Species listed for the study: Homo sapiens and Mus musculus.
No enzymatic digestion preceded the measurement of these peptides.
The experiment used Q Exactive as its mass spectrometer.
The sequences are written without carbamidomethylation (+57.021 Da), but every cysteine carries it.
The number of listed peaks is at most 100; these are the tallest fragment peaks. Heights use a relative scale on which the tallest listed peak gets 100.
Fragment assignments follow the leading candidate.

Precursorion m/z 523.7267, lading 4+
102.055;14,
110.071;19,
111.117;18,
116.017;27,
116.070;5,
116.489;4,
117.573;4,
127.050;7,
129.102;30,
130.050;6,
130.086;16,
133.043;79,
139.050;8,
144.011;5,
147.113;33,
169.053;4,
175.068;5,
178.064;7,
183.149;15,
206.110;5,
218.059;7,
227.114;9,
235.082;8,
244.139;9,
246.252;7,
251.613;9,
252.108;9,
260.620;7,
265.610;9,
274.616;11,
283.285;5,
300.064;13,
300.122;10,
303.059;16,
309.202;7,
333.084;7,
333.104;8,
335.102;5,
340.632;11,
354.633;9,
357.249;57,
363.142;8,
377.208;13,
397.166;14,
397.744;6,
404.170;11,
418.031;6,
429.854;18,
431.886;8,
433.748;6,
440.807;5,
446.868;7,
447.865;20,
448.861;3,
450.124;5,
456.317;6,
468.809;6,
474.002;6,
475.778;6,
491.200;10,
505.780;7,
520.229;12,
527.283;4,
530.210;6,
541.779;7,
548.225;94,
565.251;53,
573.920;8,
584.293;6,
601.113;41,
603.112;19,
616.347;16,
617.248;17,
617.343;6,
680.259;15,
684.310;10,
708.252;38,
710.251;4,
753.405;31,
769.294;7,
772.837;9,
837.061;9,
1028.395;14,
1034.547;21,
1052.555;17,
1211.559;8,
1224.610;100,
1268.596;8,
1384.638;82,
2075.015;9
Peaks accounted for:
y11	1224.610
b5	548.225
y12	1384.638
C(cam) immonium	133.043
y3	357.249
b6	708.252
y1	147.113
y6	753.405
y1-H2O	129.102
y9-H2O	1034.547
H immonium	110.071
y9	1052.555
y5	616.347
y1-NH3	130.086
a6	680.259
HCV internal	397.166
E immonium	102.055
y6 2+	377.208
a5	520.229
b3	404.170
b5 2+	274.616
b4	491.200
y12-NH3 2+	684.310
b2-NH3	227.114
y13 2+	772.837
b6 2+	354.633
b2	244.139
b5-H2O 2+	265.610
GC internal	218.059
CGD internal	333.084
b5-H2O	530.210
y7 2+	433.748
y4	456.317
y10 2+	584.293
Top hit: SRCSGCCGDEGLHCVPIK
How sure: high, 99%
PTMs: only the fixed ones
Calculated mass: 2090.8754 Da
Precursor error: +1.1 ppm
Explained intensity: 60%
Bond coverage: 14 of 17
Precursor neutral mass: 2090.878 Da
Order not fixed by the main ion series: S1-R2, E10-G11, P16-I17